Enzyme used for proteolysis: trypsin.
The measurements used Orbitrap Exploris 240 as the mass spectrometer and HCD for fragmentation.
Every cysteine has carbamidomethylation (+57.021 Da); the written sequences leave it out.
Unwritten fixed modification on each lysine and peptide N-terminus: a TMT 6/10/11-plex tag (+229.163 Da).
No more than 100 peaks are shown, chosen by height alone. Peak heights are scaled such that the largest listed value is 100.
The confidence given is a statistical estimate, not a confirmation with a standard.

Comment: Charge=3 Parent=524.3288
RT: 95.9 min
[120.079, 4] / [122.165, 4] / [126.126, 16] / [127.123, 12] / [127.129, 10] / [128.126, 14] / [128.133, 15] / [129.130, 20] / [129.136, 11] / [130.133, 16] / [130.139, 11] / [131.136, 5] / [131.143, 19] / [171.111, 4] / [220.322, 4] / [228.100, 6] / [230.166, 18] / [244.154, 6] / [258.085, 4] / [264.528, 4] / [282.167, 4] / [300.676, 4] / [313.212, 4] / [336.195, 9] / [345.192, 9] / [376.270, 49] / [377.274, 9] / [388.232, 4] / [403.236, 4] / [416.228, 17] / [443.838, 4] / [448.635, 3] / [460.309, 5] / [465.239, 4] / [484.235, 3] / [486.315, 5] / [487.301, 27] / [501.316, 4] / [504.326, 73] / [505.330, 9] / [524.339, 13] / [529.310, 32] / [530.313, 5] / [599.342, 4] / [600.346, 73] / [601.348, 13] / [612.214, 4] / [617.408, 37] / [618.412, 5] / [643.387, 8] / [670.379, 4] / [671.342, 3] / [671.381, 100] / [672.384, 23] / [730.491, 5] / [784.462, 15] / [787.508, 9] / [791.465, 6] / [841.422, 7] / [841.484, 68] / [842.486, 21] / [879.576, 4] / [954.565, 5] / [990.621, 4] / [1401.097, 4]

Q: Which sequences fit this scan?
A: DAIAALGLLQK
Estimated probability: 0.99

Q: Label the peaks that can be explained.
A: 126.13 = tag reporter, 127.12 = tag reporter, 127.13 = tag reporter, 128.13 = tag reporter, 128.13 = tag reporter, 129.13 = tag reporter, 129.14 = tag reporter, 130.13 = tag reporter, 130.14 = tag reporter, 131.14 = tag reporter, 131.14 = tag reporter, 171.11 = internal LG, 230.17 = whole tag, 244.15 = y2-NH3^2+, 345.19 = b1, 376.27 = y1, 377.27 = y1 M+1, 388.23 = a2, 416.23 = b2, 486.32 = y7^2+, 487.30 = y2-NH3, 501.32 = a3, 504.33 = y2, 505.33 = y2 M+1, 529.31 = b3, 530.31 = b3 M+1, 600.35 = b4, 601.35 = b4 M+1, 617.41 = y3, 618.41 = y3 M+1, 643.39 = a5, 671.38 = b5, 672.38 = b5 M+1, 730.49 = y4, 784.46 = b6, 787.51 = y5, 841.48 = b7, 842.49 = b7 M+1, 954.57 = b8

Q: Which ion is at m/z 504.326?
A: The signal at m/z 504.326 corresponds to y2, namely the last 2 residues (QK), charge 1+.

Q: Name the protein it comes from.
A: CCR4-NOT transcription complex subunit 1 (Cnot1, Q6ZQ08), residues 1653 to 1663.

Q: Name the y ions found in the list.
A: y1, y2, y3, y4, y5 and y7.

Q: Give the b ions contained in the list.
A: b1, b2, b3, b4, b5, b6, b7 and b8.